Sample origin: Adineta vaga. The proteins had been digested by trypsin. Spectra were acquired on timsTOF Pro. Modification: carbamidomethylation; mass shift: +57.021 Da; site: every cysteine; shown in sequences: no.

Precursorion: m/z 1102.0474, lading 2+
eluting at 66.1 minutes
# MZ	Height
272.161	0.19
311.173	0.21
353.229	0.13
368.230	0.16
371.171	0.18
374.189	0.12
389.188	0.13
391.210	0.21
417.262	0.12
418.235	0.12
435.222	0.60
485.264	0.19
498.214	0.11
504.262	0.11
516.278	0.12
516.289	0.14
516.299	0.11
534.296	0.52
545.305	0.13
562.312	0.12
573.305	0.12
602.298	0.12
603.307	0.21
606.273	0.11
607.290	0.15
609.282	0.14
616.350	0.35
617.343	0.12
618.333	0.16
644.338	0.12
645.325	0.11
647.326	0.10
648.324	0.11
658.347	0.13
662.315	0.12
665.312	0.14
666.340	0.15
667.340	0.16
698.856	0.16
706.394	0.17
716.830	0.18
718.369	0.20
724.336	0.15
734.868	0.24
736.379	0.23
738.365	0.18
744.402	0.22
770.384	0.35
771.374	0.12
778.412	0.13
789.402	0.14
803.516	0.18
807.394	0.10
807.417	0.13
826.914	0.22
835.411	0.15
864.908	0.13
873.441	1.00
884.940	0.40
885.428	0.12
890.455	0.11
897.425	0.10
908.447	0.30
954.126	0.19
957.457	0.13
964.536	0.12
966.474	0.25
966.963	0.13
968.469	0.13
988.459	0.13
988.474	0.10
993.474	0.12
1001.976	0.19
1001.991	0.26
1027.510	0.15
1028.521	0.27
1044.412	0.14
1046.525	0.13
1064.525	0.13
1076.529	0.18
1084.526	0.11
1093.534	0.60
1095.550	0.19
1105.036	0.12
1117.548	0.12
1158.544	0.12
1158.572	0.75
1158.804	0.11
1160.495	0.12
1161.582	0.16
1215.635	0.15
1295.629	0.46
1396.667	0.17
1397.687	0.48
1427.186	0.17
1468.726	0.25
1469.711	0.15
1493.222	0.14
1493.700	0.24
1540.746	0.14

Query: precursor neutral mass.
The expression (m/z − 1.00728) × 2 evaluates to 2202.080 Da.

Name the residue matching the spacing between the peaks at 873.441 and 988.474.
Subtraction gives 115.033, which matches the residue mass of aspartate (D) (115.027).

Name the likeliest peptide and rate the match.
SLAYVMAATHGLDEQAEQLR (confident)

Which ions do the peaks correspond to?
b3 at 272.161; b4 at 435.222; b5-H2O at 516.278; b5 at 534.296; y4 at 545.305; y5 at 616.350; b6-H2O at 647.326; y11^2+ at 648.324; y12^2+ at 698.856; b7-H2O at 718.369; b7 at 736.379; y6 at 744.402; b8-H2O at 789.402; b8 at 807.417; y15^2+ at 835.411; y7 at 873.441; y16^2+ at 884.940; b17-H2O^2+ at 885.428; b9-H2O at 890.455; b9 at 908.447; y17-H2O^2+ at 957.457; y17^2+ at 966.474; y8 at 988.474; y18-NH3^2+ at 993.474; y18^2+ at 1001.991; b10-H2O at 1027.510; b11-H2O at 1084.526; precursor-NH3^2+ at 1093.534; y10 at 1158.572; b12 at 1215.635; y11 at 1295.629; y12 at 1396.667

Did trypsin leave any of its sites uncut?
It has none.

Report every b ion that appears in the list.
b3, b4, b5, b7, b8, b9 and b12.